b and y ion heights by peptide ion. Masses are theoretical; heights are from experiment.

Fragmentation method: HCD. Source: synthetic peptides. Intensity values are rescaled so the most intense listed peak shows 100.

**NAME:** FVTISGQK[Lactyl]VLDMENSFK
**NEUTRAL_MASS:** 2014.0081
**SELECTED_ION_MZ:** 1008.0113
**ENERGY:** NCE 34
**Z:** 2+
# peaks
147.1128(42) [y1]
247.1441(100) [b2]
348.1918(90) [b3]
381.2133(23) [y3]
461.2758(22) [b4]
495.2562(23) [y4]
624.2988(24) [y5]
755.3392(38) [y6]
870.3662(44) [y7]
983.4503(44) [y8]
1082.5187(38) [y9]
1282.6348(23) [y10]
1410.6934(17) [y11]
1467.7148(31) [y12]
1554.7468(16) [y13]
$$$$

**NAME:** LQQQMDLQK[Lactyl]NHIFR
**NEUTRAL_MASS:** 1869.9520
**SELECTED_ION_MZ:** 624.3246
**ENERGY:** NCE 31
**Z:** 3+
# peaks
175.1190(100) [y1]
242.1499(79) [b2]
322.1874(55) [y2]
343.6903(3) [y5²⁺]
370.2085(10) [b3]
435.2714(23) [y3]
443.7483(23) [y6²⁺]
507.7776(1) [y7²⁺]
564.3196(39) [y8²⁺]
572.3303(22) [y4]
621.8331(26) [y9²⁺]
686.3733(46) [y5]
687.3533(30) [y10²⁺]
718.8512(7) [b11²⁺]
744.3345(3) [b6]
751.3826(12) [y11²⁺]
815.4119(17) [y12²⁺]
886.4894(45) [y6]
1014.5479(10) [y7]
1127.6320(7) [y8]
1242.6589(11) [y9]
1373.6995(16) [y10]
$$$$

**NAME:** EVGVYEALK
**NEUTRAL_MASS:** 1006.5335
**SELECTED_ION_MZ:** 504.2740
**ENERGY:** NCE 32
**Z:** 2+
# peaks
147.1128(17) [y1]
229.1183(14) [b2]
260.1969(12) [y2]
286.1397(3) [b3]
312.1736(4) [y5²⁺]
331.2340(26) [y3]
361.7078(1) [y6²⁺]
385.2082(1) [b4]
390.2185(1) [y7²⁺]
460.2766(18) [y4]
623.3399(100) [y5]
722.4083(6) [y6]
779.4298(66) [y7]
878.4982(2) [y8]
$$$$

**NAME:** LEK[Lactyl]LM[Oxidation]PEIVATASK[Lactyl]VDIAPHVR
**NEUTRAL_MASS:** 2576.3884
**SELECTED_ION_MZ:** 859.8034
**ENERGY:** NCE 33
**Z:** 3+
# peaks
175.1190(100) [y1]
243.1339(20) [b2]
443.2500(81) [b3]
508.2990(99) [y4]
556.3341(17) [b4]
579.3362(76) [y5]
692.4202(45) [y6]
703.3695(95) [b5]
807.4471(84) [y7]
889.4940(22) [y16²⁺]
906.5156(70) [y8]
929.4648(14) [b7]
1042.5490(14) [b8]
1193.6637(38) [y10]
1264.7008(23) [y11]
1365.7485(28) [y12]
1436.7856(20) [y13]
$$$$

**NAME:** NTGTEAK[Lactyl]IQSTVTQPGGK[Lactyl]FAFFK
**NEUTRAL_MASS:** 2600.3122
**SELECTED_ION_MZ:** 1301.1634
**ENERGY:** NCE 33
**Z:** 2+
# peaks
147.1128(11) [y1]
216.0979(12) [b2]
294.1812(9) [y2]
574.2467(12) [b6]
659.3552(19) [y5]
887.4469(17) [b8]
1070.5669(100) [y9]
1198.6255(14) [y10]
1299.6732(27) [y11]
1586.8213(13) [y14]
1827.9640(11) [y16]
$$$$

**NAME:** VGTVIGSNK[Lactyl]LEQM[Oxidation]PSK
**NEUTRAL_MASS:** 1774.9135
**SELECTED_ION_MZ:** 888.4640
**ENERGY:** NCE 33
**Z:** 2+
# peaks
147.1128(16) [y1]
157.0972(13) [b2]
234.1448(15) [y2]
258.1448(100) [b3]
331.1976(86) [y3]
357.2133(46) [b4]
470.2973(7) [b5]
478.2330(34) [y4]
606.2916(25) [y5]
653.8190(3) [y11²⁺]
710.3610(9) [y12²⁺]
728.3937(3) [b8]
735.3342(39) [y6]
848.4182(41) [y7]
928.5098(4) [b9]
1048.5343(20) [y8]
1162.5773(17) [y9]
1249.6093(26) [y10]
1306.6307(97) [y11]
1419.7148(43) [y12]
$$$$

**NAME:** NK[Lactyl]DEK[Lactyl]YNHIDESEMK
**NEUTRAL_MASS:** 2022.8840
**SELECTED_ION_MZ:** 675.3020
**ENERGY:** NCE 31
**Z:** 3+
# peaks
147.1128(78) [y1]
278.1533(68) [y2]
315.1663(100) [b2]
407.1959(7) [y3]
430.1932(19) [b3]
494.2279(31) [y4]
494.7238(16) [y8²⁺]
551.7453(11) [y9²⁺]
559.2358(9) [b4]
587.2622(11) [b8²⁺]
623.2705(20) [y5]
633.2770(30) [y10²⁺]
701.3177(3) [b10²⁺]
733.3350(35) [y11²⁺]
738.2974(48) [y6]
759.3519(3) [b5]
765.8390(2) [b11²⁺]
797.8563(36) [y12²⁺]
809.3550(4) [b12²⁺]
851.3815(33) [y7]
855.3698(80) [y13²⁺]
873.8763(4) [b13²⁺]
922.4152(1) [b6]
939.3965(2) [b14²⁺]
955.4279(16) [y14²⁺]
988.4404(21) [y8]
1036.4581(2) [b7]
1102.4834(23) [y9]
1173.5171(1) [b8]
1265.5466(11) [y10]
1465.6627(3) [y11]
$$$$

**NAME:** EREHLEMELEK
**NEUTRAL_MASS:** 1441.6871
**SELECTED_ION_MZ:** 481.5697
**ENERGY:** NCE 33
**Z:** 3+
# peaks
147.1128(30) [y1]
276.1554(14) [y2]
276.6299(29) [b4²⁺]
286.1510(6) [b2]
333.1719(17) [b5²⁺]
389.2395(16) [y3]
389.6862(1) [y6²⁺]
397.6932(67) [b6²⁺]
415.1936(12) [b3]
463.2134(31) [b7²⁺]
518.2820(10) [y4]
527.7347(55) [b8²⁺]
552.2525(100) [b4]
584.2768(6) [b9²⁺]
648.7981(1) [b10²⁺]
649.3225(25) [y5]
665.3365(14) [b5]
778.3651(26) [y6]
794.3792(21) [b6]
891.4492(7) [y7]
925.4196(8) [b7]
1054.4623(26) [b8]
1167.5463(3) [b9]
$$$$

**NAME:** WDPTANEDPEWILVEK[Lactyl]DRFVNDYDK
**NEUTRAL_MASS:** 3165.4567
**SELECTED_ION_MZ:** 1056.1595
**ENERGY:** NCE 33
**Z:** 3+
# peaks
147.1128(35) [y1]
262.1397(10) [y2]
302.1135(14) [b2]
425.2031(23) [y3]
540.2300(14) [y4]
913.4702(15) [y14²⁺]
1006.5098(24) [y15²⁺]
1056.5109(100) [y8]
1119.5575(71) [y17²⁺]
1384.6561(13) [y22²⁺]
1599.7649(15) [y12]
1712.8490(28) [y13]
$$$$

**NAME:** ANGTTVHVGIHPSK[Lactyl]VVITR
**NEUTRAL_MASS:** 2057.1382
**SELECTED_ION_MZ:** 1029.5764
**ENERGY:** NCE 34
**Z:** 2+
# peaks
175.1190(11) [y1]
243.1088(4) [b3]
276.1666(4) [y2]
344.1565(2) [b4]
389.2507(4) [y3]
488.3191(5) [y4]
544.2725(2) [b6]
587.3875(3) [y5]
639.8801(4) [y11²⁺]
681.3315(30) [b7]
689.4142(4) [y12²⁺]
757.9437(23) [y13²⁺]
780.3999(18) [b8]
787.5036(3) [y6]
807.4779(5) [y14²⁺]
837.4213(12) [b9]
858.0018(3) [y15²⁺]
874.5356(4) [y7]
937.0363(3) [y17²⁺]
950.5054(14) [b10]
971.5884(66) [y8]
994.0578(3) [y18²⁺]
1087.5643(11) [b11]
1108.6473(57) [y9]
1221.7313(13) [y10]
1278.7528(100) [y11]
1377.8213(44) [y12]
1514.8801(38) [y13]
1613.9486(4) [y14]
1714.9962(2) [y15]
$$$$